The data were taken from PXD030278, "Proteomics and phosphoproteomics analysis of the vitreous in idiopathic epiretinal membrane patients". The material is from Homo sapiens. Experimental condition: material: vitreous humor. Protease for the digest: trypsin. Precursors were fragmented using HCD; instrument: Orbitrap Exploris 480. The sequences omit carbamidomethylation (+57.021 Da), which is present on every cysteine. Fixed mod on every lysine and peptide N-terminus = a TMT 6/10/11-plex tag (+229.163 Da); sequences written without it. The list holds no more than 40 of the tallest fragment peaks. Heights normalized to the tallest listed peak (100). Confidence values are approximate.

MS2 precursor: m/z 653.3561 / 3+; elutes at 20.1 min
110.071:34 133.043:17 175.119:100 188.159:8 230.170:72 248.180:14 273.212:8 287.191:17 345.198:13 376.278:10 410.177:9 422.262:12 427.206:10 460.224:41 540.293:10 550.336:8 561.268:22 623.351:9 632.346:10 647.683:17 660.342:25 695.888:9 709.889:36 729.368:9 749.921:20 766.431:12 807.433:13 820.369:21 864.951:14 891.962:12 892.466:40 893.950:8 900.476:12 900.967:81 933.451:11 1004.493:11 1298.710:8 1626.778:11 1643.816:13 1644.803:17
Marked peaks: no ion series assigned
ID: no confident match